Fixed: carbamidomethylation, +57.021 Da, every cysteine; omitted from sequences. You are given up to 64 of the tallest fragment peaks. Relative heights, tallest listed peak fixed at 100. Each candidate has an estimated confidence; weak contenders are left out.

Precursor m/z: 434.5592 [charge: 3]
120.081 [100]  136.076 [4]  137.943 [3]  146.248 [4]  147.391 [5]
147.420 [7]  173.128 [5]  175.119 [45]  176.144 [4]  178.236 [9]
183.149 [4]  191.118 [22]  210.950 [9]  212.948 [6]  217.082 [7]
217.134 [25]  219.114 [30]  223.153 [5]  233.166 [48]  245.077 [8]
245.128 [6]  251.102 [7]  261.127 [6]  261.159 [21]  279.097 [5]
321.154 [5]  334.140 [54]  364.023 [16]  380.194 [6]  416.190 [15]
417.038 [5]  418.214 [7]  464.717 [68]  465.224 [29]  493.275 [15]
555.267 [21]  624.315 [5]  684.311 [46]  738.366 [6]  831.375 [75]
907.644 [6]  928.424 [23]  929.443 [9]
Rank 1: FLLPFENHER - secure, 99%
PTMs: none | Calculated mass: 1300.6564 Da | Precursor mass error: -0.5 ppm | Share of listed intensity explained: 68% | Bond coverage: 6 of 9 | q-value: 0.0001 | Precursor neutral mass: 1300.656 Da
Fragment annotation:
- F immonium, 120.081
- y6, 831.375
- y7++, 464.717
- y5-NH3++, 334.140
- a2, 233.166
- y5, 684.311
- y1, 175.119
- internal PF-CO, 217.134
- y7, 928.424
- b2, 261.159
- y4, 555.267
- y6++, 416.190
- internal PF, 245.128

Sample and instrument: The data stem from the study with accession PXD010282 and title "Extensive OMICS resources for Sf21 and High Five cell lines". The study's record names Spodoptera frugiperda and Trichoplusia ni. Conditions of this sample: strain: High Five; material: cells; extract: tryptic peptides, high pH reversed-phase prefractionated; method: MaxQuant Andromeda peak list, HCD FTMS. Digestion protease: trypsin. Where isotope peaks gave a fragment's charge, it was converted to its singly charged m/z.